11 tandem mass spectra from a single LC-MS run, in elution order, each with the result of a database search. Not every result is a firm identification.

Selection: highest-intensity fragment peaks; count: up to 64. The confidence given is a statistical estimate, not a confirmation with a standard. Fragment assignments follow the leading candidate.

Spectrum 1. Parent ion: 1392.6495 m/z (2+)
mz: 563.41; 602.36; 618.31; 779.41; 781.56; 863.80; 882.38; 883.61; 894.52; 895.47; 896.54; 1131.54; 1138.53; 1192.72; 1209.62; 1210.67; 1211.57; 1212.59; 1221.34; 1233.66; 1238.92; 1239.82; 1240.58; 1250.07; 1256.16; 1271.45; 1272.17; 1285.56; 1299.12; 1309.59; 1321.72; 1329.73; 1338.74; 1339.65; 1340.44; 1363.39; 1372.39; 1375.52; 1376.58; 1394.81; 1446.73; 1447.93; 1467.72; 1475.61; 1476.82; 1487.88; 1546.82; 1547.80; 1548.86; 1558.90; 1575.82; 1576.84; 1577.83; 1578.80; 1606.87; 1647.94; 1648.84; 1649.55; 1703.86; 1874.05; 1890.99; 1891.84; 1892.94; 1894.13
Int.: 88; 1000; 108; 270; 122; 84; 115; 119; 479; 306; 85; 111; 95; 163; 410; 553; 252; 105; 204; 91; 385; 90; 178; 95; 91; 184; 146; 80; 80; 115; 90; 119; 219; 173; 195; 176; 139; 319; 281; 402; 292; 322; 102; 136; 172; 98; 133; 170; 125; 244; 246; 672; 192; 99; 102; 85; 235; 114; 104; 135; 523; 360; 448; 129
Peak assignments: 618.31 -> y5 | 781.56 -> y6 | 882.38 -> y7 | 1209.62 -> y10 | 1338.74 -> y11 | 1546.82 -> y13 | 1647.94 -> y14 | 1890.99 -> y16 | 779.41 -> b7 | 894.52 -> b8 | 1309.59 -> b12 | 1446.73 -> b13 | 1575.82 -> b14 | 1192.72 -> y10-NH3 | 1321.72 -> y11-NH3 | 1210.67 -> a11 | 1547.80 -> a14 | 895.47 -> b8+i | 1339.65 -> y11+i | 1891.84 -> y16+i
Top hit: KFLTSSDDGWTAHEPTETYSWTPK, probability 90%
Theoretical neutral mass: 2783.2715 Da; Precursor error: +4.7 ppm; Share of listed intensity explained: 36%; Neutral mass: 2783.284 Da; Stretches of unproven order: K1-D7, G9-W10, P15-E17, S20-K24

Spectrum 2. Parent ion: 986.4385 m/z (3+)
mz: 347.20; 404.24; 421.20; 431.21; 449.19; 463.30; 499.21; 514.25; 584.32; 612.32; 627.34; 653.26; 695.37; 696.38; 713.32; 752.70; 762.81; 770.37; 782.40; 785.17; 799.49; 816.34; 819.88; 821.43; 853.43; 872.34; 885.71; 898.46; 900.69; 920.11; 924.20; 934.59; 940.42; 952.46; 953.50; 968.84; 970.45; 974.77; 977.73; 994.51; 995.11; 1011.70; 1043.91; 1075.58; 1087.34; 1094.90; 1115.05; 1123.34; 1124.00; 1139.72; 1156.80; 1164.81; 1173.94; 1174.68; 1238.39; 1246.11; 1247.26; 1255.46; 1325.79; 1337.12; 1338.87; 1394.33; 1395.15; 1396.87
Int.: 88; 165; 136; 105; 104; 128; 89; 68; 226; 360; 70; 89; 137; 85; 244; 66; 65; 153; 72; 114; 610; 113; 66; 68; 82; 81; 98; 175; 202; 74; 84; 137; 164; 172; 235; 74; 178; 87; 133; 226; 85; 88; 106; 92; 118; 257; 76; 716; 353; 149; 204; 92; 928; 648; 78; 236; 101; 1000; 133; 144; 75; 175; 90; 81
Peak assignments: 463.30 -> y5 | 853.43 -> y9 | 940.42 -> y10 | 994.51 -> y19²⁺ | 1094.90 -> y21²⁺ | 1123.34 -> y22²⁺ | 1173.94 -> y23²⁺ | 1255.46 -> y24²⁺ | 1394.33 -> y26²⁺ | 449.19 -> b4 | 612.32 -> b5 | 713.32 -> b6 | 770.37 -> b7 | 970.45 -> b9 | 1246.11 -> y24-H2O²⁺ | 431.21 -> b4-H2O | 695.37 -> b6-H2O | 952.46 -> b9-H2O | 421.20 -> a4 | 584.32 -> a5 | 1043.91 -> y20²⁺ or b19-H2O²⁺
Top hit: GLDYYTGTVYETMLSGHESM[Oxidation]GSVSSGGR, probability 85%
Theoretical neutral mass: 2956.2855 Da; Precursor error: +2.8 ppm; Share of listed intensity explained: 50%; Neutral mass: 2956.294 Da; Stretches of unproven order: G1-L2, D3-Y4, T8-V9, Y10-E18, M20-V23, S24-R28

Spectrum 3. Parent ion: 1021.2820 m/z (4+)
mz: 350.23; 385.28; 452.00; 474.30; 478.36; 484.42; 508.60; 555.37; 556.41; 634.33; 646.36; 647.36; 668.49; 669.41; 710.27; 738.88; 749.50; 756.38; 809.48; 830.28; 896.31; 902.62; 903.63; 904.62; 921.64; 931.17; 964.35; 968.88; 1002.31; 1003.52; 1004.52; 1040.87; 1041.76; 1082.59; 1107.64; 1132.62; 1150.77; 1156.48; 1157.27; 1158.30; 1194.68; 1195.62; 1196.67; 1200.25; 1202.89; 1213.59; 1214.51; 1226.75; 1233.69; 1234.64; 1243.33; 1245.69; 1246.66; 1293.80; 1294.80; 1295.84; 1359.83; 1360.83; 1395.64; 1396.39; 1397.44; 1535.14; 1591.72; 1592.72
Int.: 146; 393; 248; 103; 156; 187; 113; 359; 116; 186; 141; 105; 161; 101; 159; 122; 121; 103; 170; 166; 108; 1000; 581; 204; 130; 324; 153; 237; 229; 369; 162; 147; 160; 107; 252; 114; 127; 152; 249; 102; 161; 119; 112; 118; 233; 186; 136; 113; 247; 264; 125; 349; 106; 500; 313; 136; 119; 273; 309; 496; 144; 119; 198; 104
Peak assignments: 385.28 -> y3 | 484.42 -> y4 | 555.37 -> y5 | 668.49 -> y6 | 902.62 -> y8 | 452.00 -> y8²⁺ | 508.60 -> y9²⁺ | 1245.69 -> y11 | 1359.83 -> y12 | 1040.87 -> y19²⁺ | 1395.64 -> y25²⁺ | 350.23 -> b3 | 478.36 -> b5 | 634.33 -> b7 | 749.50 -> b8 | 1194.68 -> b12 | 1293.80 -> b13 | 1002.31 -> b19²⁺ | 1156.48 -> b22²⁺ | 1213.59 -> b23²⁺ | 556.41 -> y5+i | 903.63 -> y8+i | 1195.62 -> b12+i | 1246.66 -> y11+i | 1294.80 -> b13+i
Top hit: VLHGAGVDTC[Carbamidomethyl]AIVPAHC[Carbamidomethyl]EDPLVIGLQNDDIPHLAVPIR, probability 90%
Theoretical neutral mass: 4081.0877 Da; Precursor error: +2.7 ppm; Share of listed intensity explained: 49%; Neutral mass: 4081.099 Da; Stretches of unproven order: V1-H3, G4-A5, G6-V7, T9-I12, P14-D19, P20-V22, G24-Q26, P31-H32, P36-R38

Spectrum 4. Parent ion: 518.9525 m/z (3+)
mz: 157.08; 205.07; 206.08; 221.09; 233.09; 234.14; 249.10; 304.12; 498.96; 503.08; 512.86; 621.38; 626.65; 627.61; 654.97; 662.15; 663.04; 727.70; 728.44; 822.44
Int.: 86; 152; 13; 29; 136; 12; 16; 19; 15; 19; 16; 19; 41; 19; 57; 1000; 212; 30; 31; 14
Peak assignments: 626.65 -> y10²⁺ | 662.15 -> y11²⁺ | 727.70 -> y12²⁺ | 233.09 -> b2 | 205.07 -> a2
Top hit: TMALELFKPFVMK, probability 90%
Theoretical neutral mass: 1553.8350 Da; Precursor error: +0.4 ppm; Share of listed intensity explained: 70%; Neutral mass: 1553.836 Da; Stretches of unproven order: L4-K13

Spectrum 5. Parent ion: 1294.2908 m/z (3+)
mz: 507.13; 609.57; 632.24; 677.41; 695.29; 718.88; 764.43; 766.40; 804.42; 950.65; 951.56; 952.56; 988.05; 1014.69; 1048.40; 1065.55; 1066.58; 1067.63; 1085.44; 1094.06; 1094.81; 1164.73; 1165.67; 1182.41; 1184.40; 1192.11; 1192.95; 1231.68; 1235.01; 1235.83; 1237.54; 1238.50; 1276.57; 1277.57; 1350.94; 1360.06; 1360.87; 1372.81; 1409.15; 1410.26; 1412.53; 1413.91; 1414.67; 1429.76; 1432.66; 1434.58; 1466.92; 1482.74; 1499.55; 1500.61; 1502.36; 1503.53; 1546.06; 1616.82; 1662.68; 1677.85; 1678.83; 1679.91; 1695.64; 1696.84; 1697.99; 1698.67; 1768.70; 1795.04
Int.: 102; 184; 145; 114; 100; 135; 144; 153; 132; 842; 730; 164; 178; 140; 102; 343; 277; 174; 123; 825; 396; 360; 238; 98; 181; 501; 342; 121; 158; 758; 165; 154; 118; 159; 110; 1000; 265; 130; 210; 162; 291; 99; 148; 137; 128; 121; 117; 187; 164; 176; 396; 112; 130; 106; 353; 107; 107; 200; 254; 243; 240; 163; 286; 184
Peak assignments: 609.57 -> y5 | 950.65 -> y10 | 1164.73 -> y12 | 1235.83 -> y13 | 1372.81 -> y14 | 1094.06 -> y22²⁺ | 1192.11 -> y24²⁺ | 1412.53 -> b13 | 1499.55 -> b14 | 1695.64 -> b16 | 1677.85 -> b16-H2O | 1065.55 -> y11 or b10 | 1165.67 -> y12+i | 1500.61 -> b14+i | 1678.83 -> b16-H2O+i
Top hit: GMLDAAC[Carbamidomethyl]C[Carbamidomethyl]GEVFTSPVPDQVMAATHAVDGGAGVLHIVK, probability 90%
Theoretical neutral mass: 3879.8416 Da; Precursor error: +2.3 ppm; Share of listed intensity explained: 35%; Neutral mass: 3879.851 Da; Stretches of unproven order: G1-T13, P15-V16, P17-T24, V27-D28, G29-V33, L34-K38

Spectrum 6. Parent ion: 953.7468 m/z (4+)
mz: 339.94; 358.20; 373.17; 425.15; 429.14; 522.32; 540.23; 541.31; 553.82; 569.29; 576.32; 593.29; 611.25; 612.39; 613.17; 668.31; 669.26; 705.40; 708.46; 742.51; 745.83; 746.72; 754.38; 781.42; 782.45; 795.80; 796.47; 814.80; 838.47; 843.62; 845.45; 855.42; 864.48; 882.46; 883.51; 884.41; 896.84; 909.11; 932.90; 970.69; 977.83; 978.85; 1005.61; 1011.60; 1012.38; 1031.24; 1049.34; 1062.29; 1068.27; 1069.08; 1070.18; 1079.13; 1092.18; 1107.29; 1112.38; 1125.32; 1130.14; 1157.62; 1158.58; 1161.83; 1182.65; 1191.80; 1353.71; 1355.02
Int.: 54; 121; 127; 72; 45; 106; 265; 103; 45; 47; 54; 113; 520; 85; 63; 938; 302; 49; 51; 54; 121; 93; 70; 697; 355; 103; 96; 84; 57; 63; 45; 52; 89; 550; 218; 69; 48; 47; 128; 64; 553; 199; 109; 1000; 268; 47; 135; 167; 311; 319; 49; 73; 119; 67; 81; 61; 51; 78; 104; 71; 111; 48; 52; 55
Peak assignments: 796.47 -> y14²⁺ | 977.83 -> y27³⁺ | 1011.60 -> y28³⁺ | 425.15 -> b4 | 540.23 -> b5 | 611.25 -> b6 | 668.31 -> b7 | 781.42 -> b8 | 882.46 -> b9 | 522.32 -> b5-H2O | 593.29 -> b6-H2O | 864.48 -> b9-H2O or y24³⁺ | 541.31 -> b5+i | 612.39 -> b6+i | 669.26 -> b7+i | 782.45 -> b8+i | 883.51 -> b9+i
Top hit: [Gln->pyro-Glu]-QAIEDAGLTPDQIDTVIIASVSHHRPSPSLATYVAR, probability 90%
Theoretical neutral mass: 3810.9541 Da; Precursor error: +1.1 ppm; Share of listed intensity explained: 58%; Neutral mass: 3810.958 Da; Stretches of unproven order: Q1-E4, P10-S22, H23-R36

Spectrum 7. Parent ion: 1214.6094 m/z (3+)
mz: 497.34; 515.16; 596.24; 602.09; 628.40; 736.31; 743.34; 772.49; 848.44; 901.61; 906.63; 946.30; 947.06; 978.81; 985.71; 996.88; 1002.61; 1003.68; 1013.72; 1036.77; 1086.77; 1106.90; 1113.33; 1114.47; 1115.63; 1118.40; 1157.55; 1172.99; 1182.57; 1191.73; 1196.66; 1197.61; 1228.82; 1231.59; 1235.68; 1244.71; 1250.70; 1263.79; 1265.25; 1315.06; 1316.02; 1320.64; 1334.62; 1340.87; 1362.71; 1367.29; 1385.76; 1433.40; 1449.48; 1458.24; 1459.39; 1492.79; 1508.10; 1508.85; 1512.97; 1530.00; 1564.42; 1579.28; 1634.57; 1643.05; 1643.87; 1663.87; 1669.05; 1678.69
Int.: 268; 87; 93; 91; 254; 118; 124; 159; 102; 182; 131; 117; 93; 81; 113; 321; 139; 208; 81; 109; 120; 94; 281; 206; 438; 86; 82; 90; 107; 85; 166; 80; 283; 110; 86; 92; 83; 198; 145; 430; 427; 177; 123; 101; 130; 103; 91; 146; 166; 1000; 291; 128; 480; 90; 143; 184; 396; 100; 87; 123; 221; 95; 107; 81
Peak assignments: 772.49 -> y7 | 901.61 -> y8 | 1002.61 -> y9 | 1115.63 -> y10 | 1228.82 -> y11 | 1458.24 -> y26²⁺ | 1508.10 -> y27²⁺ | 1564.42 -> y28²⁺ | 1643.87 -> y30²⁺ | 1320.64 -> b25²⁺ | 497.34 -> b6-NH3 | 1669.05 -> b32-H2O²⁺
Top hit: NGAISAIVPMVSHVDHTEHDGM[Oxidation]VIITEQGIADLR, probability 80% or NGAISAIVPM[Oxidation]VSHVDHTEHDGMVIITEQGIADLR, probability 10%
Neutral mass: 3640.806 Da

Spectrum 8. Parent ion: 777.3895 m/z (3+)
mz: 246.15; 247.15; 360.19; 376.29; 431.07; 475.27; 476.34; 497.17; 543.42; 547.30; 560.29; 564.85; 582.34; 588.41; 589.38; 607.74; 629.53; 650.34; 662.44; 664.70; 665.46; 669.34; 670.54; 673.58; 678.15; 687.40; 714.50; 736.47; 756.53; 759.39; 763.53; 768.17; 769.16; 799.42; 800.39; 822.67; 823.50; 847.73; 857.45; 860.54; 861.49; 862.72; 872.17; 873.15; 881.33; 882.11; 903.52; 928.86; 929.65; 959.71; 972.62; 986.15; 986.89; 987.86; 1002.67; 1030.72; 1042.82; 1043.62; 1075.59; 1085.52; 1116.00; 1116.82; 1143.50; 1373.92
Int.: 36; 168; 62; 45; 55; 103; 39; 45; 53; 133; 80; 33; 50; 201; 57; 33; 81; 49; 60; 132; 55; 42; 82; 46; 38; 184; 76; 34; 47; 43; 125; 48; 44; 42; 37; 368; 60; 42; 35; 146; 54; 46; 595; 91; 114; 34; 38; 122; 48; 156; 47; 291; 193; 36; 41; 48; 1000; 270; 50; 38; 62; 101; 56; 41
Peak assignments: 246.15 -> y2 | 650.34 -> y5 | 763.53 -> y6 | 860.54 -> y7 | 564.85 -> y9²⁺ | 629.53 -> y10²⁺ | 664.70 -> y11²⁺ | 714.50 -> y12²⁺ | 822.67 -> y14²⁺ | 872.17 -> y15²⁺ | 928.86 -> y16²⁺ | 986.15 -> y17²⁺ | 1042.82 -> y18²⁺ | 1116.00 -> y19²⁺ | 247.15 -> b2 | 360.19 -> b3 | 475.27 -> b4 | 588.41 -> b5 | 687.40 -> b6 | 903.52 -> b8 | 1002.67 -> b9 | 670.54 -> b12²⁺ | 669.34 -> b6-H2O | 756.53 -> b7-H2O | 560.29 -> a5 | 476.34 -> b4+i | 589.38 -> b5+i | 861.49 -> y7+i
Top hit: VFLDIVSEVAEHMPLQM[Oxidation]EAR, probability 99%
Theoretical neutral mass: 2329.1446 Da; Precursor error: +0.9 ppm; Share of listed intensity explained: 65%; Neutral mass: 2329.147 Da; Stretches of unproven order: S7-E8, Q16-E18, A19-R20

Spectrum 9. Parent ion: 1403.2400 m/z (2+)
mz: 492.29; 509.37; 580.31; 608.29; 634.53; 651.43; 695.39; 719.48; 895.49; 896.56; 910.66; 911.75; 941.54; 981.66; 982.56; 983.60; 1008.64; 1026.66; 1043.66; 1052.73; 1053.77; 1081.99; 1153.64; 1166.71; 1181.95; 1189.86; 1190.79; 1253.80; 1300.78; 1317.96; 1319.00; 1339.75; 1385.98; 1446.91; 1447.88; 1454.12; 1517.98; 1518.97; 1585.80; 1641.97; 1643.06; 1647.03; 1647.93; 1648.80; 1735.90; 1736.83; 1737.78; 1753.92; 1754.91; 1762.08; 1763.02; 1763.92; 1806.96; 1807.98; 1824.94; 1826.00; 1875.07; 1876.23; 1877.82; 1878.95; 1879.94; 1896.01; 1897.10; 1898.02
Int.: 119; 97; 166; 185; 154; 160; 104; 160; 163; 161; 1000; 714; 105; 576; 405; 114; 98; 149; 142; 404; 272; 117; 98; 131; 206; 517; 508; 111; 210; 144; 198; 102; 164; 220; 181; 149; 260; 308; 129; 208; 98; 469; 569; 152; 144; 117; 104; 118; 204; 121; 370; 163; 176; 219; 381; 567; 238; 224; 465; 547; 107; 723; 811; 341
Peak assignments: 910.66 -> y9 | 981.66 -> y10 | 1052.73 -> y11 | 1189.86 -> y12 | 1317.96 -> y13 | 1446.91 -> y14 | 1517.98 -> y15 | 1647.03 -> y16 | 1762.08 -> y17 | 1875.07 -> y18 | 1181.95 -> y23²⁺ | 1753.92 -> b17 | 1824.94 -> b18 | 1896.01 -> b19 | 1300.78 -> y13-NH3 | 1026.66 -> b11-H2O | 1735.90 -> b17-H2O | 1806.96 -> b18-H2O | 1807.98 -> b18-NH3 | 911.75 -> y9+i | 982.56 -> y10+i | 1053.77 -> y11+i | 1447.88 -> y14+i | 1647.93 -> y16+i | 1736.83 -> b17-H2O+i | 1876.23 -> y18+i | 1897.10 -> b19+i
Top hit: EGGTVSLSSLLDEAEQHAAPNIALAAIK, probability 90%
Theoretical neutral mass: 2804.4556 Da; Precursor error: +3.5 ppm; Share of listed intensity explained: 57%; Neutral mass: 2804.465 Da; Stretches of unproven order: E1-V5, S6-L10, P20-K28

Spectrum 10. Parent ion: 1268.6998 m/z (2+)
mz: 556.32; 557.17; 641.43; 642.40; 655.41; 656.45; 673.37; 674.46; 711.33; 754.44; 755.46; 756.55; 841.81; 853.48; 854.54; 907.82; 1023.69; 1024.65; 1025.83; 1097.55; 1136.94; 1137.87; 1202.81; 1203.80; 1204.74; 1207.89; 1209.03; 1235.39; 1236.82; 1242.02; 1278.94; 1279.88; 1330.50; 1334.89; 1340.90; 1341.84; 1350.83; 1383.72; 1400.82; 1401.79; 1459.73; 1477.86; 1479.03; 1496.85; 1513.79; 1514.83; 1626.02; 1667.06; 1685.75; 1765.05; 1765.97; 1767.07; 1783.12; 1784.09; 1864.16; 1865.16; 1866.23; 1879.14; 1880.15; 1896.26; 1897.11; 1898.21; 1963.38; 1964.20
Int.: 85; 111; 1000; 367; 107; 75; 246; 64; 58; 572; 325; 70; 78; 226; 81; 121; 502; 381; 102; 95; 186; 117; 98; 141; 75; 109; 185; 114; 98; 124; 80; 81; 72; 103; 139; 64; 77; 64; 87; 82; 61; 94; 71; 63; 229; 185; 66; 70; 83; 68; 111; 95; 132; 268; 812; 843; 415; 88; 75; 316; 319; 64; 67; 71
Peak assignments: 641.43 -> y6 | 754.44 -> y7 | 1023.69 -> y10 | 1136.94 -> y11 | 1207.89 -> y12 | 1278.94 -> y13 | 711.33 -> y15²⁺ | 1477.86 -> y16 | 1864.16 -> y20 | 1963.38 -> y21 | 673.37 -> b7 | 1400.82 -> b16 | 1513.79 -> b17 | 1783.12 -> b20 | 1896.26 -> b21 | 556.32 -> b6-H2O | 557.17 -> b6-NH3 | 655.41 -> b7-H2O | 1383.72 -> b16-NH3 | 1496.85 -> b17-NH3 | 1667.06 -> b19-NH3 | 1765.05 -> b20-H2O | 1765.97 -> b20-NH3 | 1879.14 -> b21-NH3 | 853.48 -> y8 or b9-H2O | 642.40 -> y6+i | 674.46 -> b7+i | 755.46 -> y7+i | 1024.65 -> y10+i | 1137.87 -> y11+i | 1279.88 -> y13+i | 1401.79 -> b16+i | 1479.03 -> y16+i | 1514.83 -> b17+i | 1865.16 -> y20+i | 1880.15 -> b21-NH3+i | 1897.11 -> b21+i | 1964.20 -> y21+i
Top hit: SAAVNMVPTSTGAAAAIGLVIPQLAGR, probability 90%
Theoretical neutral mass: 2535.3843 Da; Precursor error: +0.3 ppm; Share of listed intensity explained: 74%; Neutral mass: 2535.385 Da; Stretches of unproven order: S1-M6, P8-T11, G18-V20, P22-R27

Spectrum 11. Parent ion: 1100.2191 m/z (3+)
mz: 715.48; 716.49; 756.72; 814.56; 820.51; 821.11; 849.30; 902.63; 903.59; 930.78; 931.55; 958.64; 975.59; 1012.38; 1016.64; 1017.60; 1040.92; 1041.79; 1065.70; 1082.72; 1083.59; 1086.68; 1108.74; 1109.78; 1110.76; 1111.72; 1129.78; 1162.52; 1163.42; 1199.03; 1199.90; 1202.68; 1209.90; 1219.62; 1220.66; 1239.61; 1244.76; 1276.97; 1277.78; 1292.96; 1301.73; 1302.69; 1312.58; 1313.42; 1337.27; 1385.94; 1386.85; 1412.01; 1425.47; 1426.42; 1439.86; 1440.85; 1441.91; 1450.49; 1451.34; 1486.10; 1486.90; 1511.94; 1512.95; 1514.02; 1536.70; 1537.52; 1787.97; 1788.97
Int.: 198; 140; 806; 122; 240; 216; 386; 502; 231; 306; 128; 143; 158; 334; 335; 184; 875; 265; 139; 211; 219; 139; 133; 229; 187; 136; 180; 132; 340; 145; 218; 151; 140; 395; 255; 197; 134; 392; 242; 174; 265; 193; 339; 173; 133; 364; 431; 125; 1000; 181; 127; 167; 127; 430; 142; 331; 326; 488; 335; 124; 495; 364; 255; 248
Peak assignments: 902.63 -> y8 | 1016.64 -> y9 | 1129.78 -> y10 | 1244.76 -> y11 | 1301.73 -> y12 | 1511.94 -> y14 | 756.72 -> y14²⁺ | 820.51 -> y15²⁺ | 849.30 -> y16²⁺ | 930.78 -> y17²⁺ | 1012.38 -> y18²⁺ | 1040.92 -> y19²⁺ | 1276.97 -> y23²⁺ | 1312.58 -> y24²⁺ | 1385.94 -> y25²⁺ | 1450.49 -> y26²⁺ | 1486.10 -> y27²⁺ | 1536.70 -> y28²⁺ | 975.59 -> b9 | 1439.86 -> b13 | 1787.97 -> b16 | 958.64 -> b9-NH3 | 1202.68 -> b11-NH3 | 1219.62 -> y22²⁺ or b11 | 903.59 -> y8+i | 1017.60 -> y9+i | 1302.69 -> y12+i | 1512.95 -> y14+i | 1788.97 -> b16+i
Top hit: NLTAEFADLMLGYYGKPIGDLNPDIVEMAK, probability 99%
Theoretical neutral mass: 3297.6301 Da; Precursor error: +1.6 ppm; Share of listed intensity explained: 56%; Neutral mass: 3297.635 Da; Stretches of unproven order: N1-L2, D8-L9, M10-L11, P17-I18, P23-K30

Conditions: Material from Cutibacterium granulosum DSM 20700 was analysed. Digestion enzyme: trypsin. The mass spectrometer used was Orbitrap Fusion Lumos, with CID as the fragmentation method. Low-resolution MS/MS; allow 0.5 m/z on fragment masses.